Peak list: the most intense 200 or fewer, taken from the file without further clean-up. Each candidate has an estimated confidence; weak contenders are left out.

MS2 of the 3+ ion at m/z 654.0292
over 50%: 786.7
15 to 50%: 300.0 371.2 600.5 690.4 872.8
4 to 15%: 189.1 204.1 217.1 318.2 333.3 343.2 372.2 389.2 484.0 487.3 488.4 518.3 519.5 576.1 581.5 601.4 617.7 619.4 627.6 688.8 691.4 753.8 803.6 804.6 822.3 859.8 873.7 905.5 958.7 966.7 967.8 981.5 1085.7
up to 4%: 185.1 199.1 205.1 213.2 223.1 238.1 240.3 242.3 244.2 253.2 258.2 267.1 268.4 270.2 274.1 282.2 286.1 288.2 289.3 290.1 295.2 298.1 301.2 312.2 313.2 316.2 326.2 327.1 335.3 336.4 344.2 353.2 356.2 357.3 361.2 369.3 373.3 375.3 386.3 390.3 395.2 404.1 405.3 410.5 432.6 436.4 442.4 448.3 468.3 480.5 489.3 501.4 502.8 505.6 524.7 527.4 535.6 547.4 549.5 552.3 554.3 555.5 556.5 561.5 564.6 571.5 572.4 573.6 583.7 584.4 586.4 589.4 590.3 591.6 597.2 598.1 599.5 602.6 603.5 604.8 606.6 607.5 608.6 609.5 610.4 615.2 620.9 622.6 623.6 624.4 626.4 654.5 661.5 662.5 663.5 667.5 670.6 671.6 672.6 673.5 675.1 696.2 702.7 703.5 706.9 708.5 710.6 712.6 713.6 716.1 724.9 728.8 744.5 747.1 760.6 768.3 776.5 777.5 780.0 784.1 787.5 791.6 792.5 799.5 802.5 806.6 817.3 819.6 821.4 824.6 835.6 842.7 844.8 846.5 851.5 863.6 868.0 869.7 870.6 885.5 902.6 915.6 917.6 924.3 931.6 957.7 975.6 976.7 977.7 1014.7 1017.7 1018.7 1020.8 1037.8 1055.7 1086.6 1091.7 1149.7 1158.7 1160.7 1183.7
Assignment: SETAPVAPAVAPPAEKTPVK
Estimated confidence: 99%
Competing matches: n/a
Modified residues: none; Elemental formula: C88H146N22O28; Explained intensity: 35%; Neutral mass: 1959.066 Da
Matched peaks: 217.1 b2, 290.1 a3, 300.0 b3-H2O, 318.2 b3, 371.2 b4-H2O, 372.2 b4-H2O isotope, 389.2 b4, 390.3 b4 isotope, 619.4 y19-H2O+++ or y19-NH3+++, 786.7 y16++, 872.8 y18++, 966.7 y9, 967.8 y9 isotope, 1091.7 b12

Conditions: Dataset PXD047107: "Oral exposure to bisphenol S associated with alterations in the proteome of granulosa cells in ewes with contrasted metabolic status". The sample material stems from Ovis aries. Sample conditions: strain: Ile-de-France; material: granulosa cells from preovulatory follicles; fraction: gel band 3. Digestion protease: trypsin. MS/MS acquired on LTQ Orbitrap Velos. MS2 resolution: low (0.5 m/z tolerance).